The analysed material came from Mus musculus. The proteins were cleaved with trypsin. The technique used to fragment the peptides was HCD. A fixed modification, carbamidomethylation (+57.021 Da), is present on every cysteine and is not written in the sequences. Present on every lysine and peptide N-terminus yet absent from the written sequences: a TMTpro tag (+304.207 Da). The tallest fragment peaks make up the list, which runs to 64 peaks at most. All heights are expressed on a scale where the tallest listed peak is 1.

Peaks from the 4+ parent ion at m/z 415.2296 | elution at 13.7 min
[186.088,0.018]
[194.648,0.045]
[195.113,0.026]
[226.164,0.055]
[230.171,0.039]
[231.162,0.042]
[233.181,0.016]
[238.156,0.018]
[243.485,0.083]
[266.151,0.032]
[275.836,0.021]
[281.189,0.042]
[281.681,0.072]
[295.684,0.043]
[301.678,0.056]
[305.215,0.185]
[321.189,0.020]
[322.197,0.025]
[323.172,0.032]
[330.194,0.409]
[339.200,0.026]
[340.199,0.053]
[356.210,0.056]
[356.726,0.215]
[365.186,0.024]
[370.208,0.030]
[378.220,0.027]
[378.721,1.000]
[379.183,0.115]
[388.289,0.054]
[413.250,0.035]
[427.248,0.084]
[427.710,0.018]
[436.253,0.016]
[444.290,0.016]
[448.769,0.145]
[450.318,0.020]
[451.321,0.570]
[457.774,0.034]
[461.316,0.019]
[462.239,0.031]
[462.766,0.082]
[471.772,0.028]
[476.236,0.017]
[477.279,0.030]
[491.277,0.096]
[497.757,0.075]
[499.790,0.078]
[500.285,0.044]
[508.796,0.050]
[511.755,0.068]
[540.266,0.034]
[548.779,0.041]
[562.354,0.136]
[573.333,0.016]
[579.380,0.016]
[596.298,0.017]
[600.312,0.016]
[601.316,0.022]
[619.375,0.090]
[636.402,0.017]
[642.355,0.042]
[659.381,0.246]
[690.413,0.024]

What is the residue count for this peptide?
It contains 9 residues.

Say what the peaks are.
GQ internal (186.088), PP internal (195.113), y_1^2 (226.164), b_1^2 (231.162), PPA internal (266.151), y_2-17^2 (281.681), b_2^2 (295.684), intact tag (305.215), PPAG internal (323.172), b_3-98^2 (330.194), b_4-98^2 (378.721), b_3^2 (379.183), b_5-98^2 (427.248), b_4^2 (427.710), y_1 (451.321), b_1 (461.316), b_6-98^2 (462.766), b_5^2 (476.236), b_7-98^2 (491.277), b_6^2 (511.755), b_7^2 (540.266), b_2-17 (573.333), y_2 (579.380), y_3-17 (619.375), y_3 (636.402), b_3-98 (659.381), y_4-17 (690.413)

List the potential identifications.
RES[+79.9663]PPAGQK, probability 99%

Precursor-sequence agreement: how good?
Calculation gives m/z 415.2284, hence an error of +2.8 ppm.

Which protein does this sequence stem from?
Rap1 GTPase-activating protein 1 (Rap1gap, A2ALS5), residues 513 to 521.

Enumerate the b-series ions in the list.
b1, b2, b3, b4, b5, b6 and b7.